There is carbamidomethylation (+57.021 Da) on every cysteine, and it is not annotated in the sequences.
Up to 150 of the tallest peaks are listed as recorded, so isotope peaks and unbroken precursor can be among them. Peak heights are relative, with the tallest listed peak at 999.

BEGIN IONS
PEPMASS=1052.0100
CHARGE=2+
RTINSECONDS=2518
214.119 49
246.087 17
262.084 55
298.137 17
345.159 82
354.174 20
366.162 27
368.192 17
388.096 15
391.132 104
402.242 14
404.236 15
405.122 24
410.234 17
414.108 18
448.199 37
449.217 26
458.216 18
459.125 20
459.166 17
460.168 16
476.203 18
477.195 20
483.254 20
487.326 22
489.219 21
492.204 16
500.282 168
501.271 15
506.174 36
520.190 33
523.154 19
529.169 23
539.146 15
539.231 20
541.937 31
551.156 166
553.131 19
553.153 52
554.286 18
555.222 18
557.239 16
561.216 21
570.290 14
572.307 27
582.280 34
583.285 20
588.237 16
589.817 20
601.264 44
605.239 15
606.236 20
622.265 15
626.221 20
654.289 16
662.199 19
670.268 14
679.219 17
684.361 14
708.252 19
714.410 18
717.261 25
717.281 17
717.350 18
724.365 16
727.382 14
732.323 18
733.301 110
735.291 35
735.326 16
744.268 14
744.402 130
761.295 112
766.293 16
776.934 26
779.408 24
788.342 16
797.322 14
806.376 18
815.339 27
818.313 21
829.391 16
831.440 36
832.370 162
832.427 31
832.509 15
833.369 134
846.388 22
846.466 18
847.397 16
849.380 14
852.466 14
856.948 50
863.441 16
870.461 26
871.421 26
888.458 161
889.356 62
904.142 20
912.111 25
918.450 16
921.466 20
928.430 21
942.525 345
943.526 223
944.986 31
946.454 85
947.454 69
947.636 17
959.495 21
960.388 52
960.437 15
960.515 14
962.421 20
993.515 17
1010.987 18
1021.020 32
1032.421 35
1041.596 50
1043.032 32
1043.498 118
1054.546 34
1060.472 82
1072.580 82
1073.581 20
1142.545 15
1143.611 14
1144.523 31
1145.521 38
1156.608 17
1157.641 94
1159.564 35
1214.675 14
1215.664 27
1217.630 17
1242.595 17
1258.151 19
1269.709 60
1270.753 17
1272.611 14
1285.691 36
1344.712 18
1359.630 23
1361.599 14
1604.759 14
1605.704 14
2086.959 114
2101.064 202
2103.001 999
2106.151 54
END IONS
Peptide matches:
- M(ox)NECPLGAAALAGSPFPIDR: 0.99
Modified residues: oxidation on M1 | Formula: C90H143N25O29S2 | Monoisotopic mass: 2101.9925 Da | Precursor mass error: +6.2 ppm | Share of listed intensity explained: 40% | Cleavages seen: 13 of 19 | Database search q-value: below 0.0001 | From protein: Argininosuccinate lyase (argH, Q9A683) | Neutral mass: 2102.005 Da
Annotated peaks: 262.08 b2; 391.13 b3; 483.25 y4-NH3; 500.28 y4; 551.16 b4; 570.29 internal PFPID; 572.31 y11^2+; 727.38 y6-NH3; 744.27 b6-NH3; 744.40 y6; 761.30 b6; 776.93 y16^2+; 818.31 b7; 831.44 y7; 856.95 y17^2+; 870.46 y8-H2O; 871.42 y8-NH3; 888.46 y8; 889.36 b8; 921.47 y18^2+; 959.50 y9; 960.39 b9; 1043.50 p-NH3^2+; 1072.58 y10; 1073.58 y10 M+1; 1143.61 y11; 1144.52 b11; 1145.52 b11 M+1; 1214.68 y12; 1285.69 y13; 1359.63 b14; 2103.00 p
Probable second peptide in the scan: VNMMEQVLDVPQQEVITK (2+), giving 214.12 b2; 345.16 b3; 476.20 b4; 605.24 b5; 733.30 b6; 832.37 b7; 942.53 y8; 1041.60 y9; 1269.71 y11

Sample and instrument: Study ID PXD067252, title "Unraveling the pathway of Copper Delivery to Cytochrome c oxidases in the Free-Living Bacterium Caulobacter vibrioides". Sample species: Caulobacter vibrioides NA1000. The study examines how Caulobacter vibrioides delivers copper to its aa3-type and cbb3-type cytochrome c oxidases, including the roles of the FixI ATPase, the PccA chaperone, CtaG and the outer membrane receptor TccA. Label-free proteomics compared whole-cell proteomes of wild type and Cu-trafficking or oxidase mutants, and of cells grown aerobically or microaerobically in PYE medium. Recorded for this sample: strain: NA1000; material: whole cells. The peptides come from proteins digested with trypsin. Instrument for these spectra: timsTOF Pro.